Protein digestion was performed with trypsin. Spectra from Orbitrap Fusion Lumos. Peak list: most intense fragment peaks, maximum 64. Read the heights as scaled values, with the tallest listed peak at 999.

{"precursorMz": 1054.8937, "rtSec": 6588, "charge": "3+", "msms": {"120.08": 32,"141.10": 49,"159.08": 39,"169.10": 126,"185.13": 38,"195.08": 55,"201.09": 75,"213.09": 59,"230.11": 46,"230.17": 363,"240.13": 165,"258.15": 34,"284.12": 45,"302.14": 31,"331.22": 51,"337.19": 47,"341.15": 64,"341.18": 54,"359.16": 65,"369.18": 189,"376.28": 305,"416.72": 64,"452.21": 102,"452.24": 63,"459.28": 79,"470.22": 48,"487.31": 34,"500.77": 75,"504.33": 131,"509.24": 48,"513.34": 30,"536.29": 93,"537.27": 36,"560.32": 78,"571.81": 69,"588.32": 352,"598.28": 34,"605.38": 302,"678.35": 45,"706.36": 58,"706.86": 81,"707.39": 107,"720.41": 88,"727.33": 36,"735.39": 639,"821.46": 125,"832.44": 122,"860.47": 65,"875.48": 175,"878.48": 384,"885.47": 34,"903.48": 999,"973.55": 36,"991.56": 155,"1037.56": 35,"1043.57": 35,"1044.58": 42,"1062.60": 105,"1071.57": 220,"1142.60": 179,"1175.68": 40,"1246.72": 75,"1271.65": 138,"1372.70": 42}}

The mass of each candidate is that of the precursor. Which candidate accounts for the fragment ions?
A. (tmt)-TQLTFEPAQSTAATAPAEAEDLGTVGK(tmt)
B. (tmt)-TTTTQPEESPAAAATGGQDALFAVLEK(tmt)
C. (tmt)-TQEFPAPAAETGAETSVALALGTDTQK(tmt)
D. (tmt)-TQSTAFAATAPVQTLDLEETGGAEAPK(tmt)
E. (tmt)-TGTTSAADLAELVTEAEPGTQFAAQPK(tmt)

C, peptide (tmt)-TQEFPAPAAETGAETSVALALGTDTQK(tmt).

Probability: 99%
Fragment ions: 376.28: y1, 504.33: y2, 605.38: y3, 720.41: y4, 821.46: y5, 878.48: y6, 991.56: y7, 1062.60: y8, 1175.68: y9, 1246.72: y10, 331.22: b1, 459.28: b2, 588.32: b3, 735.39: b4, 832.44: b5, 903.48: b6, 1071.57: b8, 1142.60: b9, 1271.65: b10, 1372.70: b11, 487.31: y2-NH3, 860.47: y6-H2O, 973.55: y7-H2O, 1044.58: y8-H2O, 1037.56: y19-H2O^2, 885.47: b6-H2O, 560.32: a3, 707.39: a4, 875.48: a6, 1043.57: a8, 141.10: int PA-CO, 159.08: int TG, 169.10: int PA, 185.13: int AL, 201.09: int AE, 230.11: int TQ, 240.13: int APA, 258.15: int SVA, 284.12: int AET-H2O, 302.14: int AET, 337.19: int PAPA, 359.16: int AETG, 369.18: int PAAE, 470.22: int PAAET, 537.27: int PAPAAE, 120.08: F immonium, 230.17: tag ion